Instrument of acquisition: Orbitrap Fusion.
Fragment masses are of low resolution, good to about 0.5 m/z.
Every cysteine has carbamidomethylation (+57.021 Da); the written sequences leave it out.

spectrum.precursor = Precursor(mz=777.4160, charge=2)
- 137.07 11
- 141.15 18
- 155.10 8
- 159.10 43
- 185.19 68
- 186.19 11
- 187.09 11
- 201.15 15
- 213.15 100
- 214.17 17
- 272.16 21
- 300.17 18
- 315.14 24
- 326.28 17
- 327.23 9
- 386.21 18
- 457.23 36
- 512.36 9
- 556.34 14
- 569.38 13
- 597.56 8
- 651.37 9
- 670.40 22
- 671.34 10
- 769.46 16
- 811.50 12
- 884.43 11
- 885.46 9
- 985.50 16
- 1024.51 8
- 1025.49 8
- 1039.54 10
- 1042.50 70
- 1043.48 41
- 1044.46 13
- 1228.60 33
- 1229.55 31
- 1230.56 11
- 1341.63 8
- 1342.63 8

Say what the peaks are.
155.10: y1; 315.14: y2; 386.21: y3; 457.23: y4; 556.34: y5; 769.46: y7; 884.43: y8; 985.50: y9; 1042.50: y10; 1228.60: y11; 1341.63: y12; 213.15: b2; 326.28: b3; 512.36: b4; 569.38: b5; 137.07: y1-H2O; 1024.51: y10-H2O; 1025.49: y10-NH3; 185.19: a2; 670.40: y6 or b6; 159.10: W immonium; 1043.48: y10 13C; 1229.55: y11 13C; 1342.63: y12 13C

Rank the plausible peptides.
LVIWGTDVNVAACK[Label:13C(6)15N(2)], almost certain, 99%

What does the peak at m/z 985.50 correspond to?
m/z 985.50 corresponds to y9, i.e. the last 9 residues (TDVNVAACK), charge 1+.

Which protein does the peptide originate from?
DNA replication licensing factor MCM4 (MCM4, P33991), residues 150 to 163.